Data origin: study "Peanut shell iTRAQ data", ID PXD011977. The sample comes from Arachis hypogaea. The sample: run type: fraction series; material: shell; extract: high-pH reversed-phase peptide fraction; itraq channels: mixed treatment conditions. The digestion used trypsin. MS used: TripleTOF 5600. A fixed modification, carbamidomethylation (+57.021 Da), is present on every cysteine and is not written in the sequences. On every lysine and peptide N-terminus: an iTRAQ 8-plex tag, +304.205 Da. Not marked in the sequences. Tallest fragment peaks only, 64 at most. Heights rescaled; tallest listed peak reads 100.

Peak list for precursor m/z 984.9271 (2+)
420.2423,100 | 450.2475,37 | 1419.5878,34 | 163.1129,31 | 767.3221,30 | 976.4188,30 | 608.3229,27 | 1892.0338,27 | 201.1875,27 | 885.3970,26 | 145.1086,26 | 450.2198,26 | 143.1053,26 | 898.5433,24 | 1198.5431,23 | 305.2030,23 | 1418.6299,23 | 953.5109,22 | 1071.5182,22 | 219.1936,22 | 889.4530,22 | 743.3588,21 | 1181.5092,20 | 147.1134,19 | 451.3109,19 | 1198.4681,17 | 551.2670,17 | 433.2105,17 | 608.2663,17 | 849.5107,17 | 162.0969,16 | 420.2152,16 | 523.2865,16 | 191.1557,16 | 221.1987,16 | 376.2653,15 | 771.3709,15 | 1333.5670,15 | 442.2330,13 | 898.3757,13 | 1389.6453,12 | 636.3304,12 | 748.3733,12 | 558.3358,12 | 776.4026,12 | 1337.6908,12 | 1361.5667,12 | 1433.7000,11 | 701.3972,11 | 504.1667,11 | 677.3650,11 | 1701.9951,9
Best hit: DMGYNVSMMADSTSR
Estimated confidence: 0.99
PTMs: only the fixed ones
Backbone bonds with an ion: 9 of 14
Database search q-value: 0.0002
Stretches of unproven order: V6-S7, A10-D11, S12-R15
Annotation:
- 420.2423: b1
- 433.2105: y4-NH3
- 450.2198: y4
- 523.2865: a2
- 551.2670: b2
- 608.3229: b3
- 767.3221: y7
- 771.3709: b4
- 885.3970: b5
- 898.3757: y8
- 976.4188: p-NH3 2+
- 1071.5182: b7
- 1181.5092: y11-NH3
- 1198.5431: y11
- 1333.5670: b9
- 1361.5667: y12
- 1418.6299: y13